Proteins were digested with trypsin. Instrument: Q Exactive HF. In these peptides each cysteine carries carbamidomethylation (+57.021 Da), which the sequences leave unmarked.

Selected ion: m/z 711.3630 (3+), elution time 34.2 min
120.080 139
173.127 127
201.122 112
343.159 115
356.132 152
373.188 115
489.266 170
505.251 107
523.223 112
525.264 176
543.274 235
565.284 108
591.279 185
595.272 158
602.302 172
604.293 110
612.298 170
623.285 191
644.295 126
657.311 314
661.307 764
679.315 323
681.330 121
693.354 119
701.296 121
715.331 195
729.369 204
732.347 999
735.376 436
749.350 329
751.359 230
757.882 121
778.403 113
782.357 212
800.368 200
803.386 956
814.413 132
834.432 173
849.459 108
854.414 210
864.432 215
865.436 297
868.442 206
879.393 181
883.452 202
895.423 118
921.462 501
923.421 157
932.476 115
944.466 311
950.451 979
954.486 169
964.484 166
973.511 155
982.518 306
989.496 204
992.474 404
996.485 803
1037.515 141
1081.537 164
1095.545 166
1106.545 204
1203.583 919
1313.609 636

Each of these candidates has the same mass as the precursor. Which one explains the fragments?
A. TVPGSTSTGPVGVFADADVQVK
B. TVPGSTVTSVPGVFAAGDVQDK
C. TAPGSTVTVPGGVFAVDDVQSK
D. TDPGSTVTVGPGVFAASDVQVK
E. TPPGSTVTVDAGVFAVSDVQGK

B. Matched b and y ions stand at 2 for A, 12 for B, 0 for C, 0 for D and 0 for E.

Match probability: 99%
Peak assignments: imm(F) (120.080), a2 (173.127), b2 (201.122), internal DVQ (343.159), y4 (489.266), y10++ (525.264), b6 (543.274), y12++ (602.302), y5 (604.293), y6-NH3 (644.295), y6 (661.307), y7-NH3 (715.331), y7 (732.347), y8 (803.386), y9 (950.451), y11 (1106.545), y12 (1203.583)